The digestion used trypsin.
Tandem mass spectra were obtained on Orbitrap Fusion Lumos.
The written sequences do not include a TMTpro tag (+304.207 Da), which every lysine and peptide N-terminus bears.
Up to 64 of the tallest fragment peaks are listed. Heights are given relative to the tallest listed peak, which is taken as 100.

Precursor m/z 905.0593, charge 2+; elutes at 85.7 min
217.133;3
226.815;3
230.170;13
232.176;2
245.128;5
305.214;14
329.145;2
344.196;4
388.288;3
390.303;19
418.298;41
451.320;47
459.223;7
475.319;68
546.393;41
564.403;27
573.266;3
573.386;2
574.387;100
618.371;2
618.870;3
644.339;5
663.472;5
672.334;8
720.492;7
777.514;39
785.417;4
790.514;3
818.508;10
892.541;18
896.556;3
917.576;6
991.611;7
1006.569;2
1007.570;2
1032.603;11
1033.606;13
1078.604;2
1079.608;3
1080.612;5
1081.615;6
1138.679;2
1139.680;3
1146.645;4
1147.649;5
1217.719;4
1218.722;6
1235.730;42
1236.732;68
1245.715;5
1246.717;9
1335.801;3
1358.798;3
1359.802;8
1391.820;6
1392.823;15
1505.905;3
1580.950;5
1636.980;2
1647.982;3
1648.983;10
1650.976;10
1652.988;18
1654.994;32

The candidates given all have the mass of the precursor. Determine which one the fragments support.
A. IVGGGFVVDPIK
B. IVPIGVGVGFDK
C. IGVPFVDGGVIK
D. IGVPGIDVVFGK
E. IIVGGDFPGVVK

C.

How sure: 99%
Marked peaks:
451.320	y1
564.403	y2
663.472	y3
720.492	y4
777.514	y5
892.541	y6
991.611	y7
1138.679	y8
1235.730	y9
618.371	y9++
1391.820	y11
418.298	b1
475.319	b2
574.387	b3
818.508	b5
917.576	b6
1032.603	b7
1146.645	b9
1245.715	b10
1358.798	b11
1217.719	y9-H2O
390.303	a1
546.393	a3
790.514	a5
217.133	int(PF-CO)
245.128	int(PF)
329.145	int(VDGG)
344.196	int(VPF)
459.223	int(PFVD)
573.266	int(PFVDGG)
305.214	cleaved tag
618.870	y9++ isotope
1033.606	b7 isotope
1139.680	y8 isotope
1147.649	b9 isotope